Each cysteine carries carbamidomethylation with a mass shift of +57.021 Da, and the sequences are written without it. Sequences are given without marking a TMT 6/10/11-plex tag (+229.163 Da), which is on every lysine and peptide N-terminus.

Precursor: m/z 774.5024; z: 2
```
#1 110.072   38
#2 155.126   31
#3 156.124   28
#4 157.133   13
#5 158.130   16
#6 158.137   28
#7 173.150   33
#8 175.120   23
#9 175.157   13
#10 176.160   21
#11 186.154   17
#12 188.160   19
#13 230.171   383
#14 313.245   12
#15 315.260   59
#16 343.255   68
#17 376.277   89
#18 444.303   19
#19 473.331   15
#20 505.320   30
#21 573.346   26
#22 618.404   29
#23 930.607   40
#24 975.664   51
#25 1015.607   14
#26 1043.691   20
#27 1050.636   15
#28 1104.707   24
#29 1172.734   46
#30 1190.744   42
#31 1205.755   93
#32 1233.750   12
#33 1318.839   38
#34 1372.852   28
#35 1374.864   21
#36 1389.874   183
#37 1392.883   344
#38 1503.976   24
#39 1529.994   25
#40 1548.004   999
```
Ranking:
* ITEKLEK, 0.99
Calculated monoisotopic mass: 1546.9903 Da | Cleavages seen: 6 of 6 | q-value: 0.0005 | Observed mass: 1546.990 Da | Order not fixed by the main ion series: none
Explained peaks:
* 230.171 = cleaved tag
* 315.260 = a1+
* 343.255 = b1+
* 376.277 = y1+
* 444.303 = b2+
* 505.320 = y2+
* 573.346 = b3+
* 618.404 = y3+
* 930.607 = b4+
* 975.664 = y4+
* 1043.691 = b5+
* 1104.707 = y5+
* 1172.734 = b6+
* 1205.755 = y6+
* 1548.004 = precursor+

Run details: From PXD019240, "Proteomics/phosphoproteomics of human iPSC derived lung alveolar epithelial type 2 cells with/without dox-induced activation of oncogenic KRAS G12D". The sample analysed here came from Homo sapiens. Recorded for this sample: strain: iPSC line with NKX2-1 GFP and SFTPC tdTomato reporters; material: iPSC-derived alveolar epithelial type 2 cells; genotype: doxycycline-inducible KRAS G12D in AAVS1; extract: whole proteome; tmt mix: doxycycline vs vehicle. The protease here was trypsin. Spectra were acquired on Q Exactive HF-X. Charge deconvolution was applied to those fragments whose charge was readable.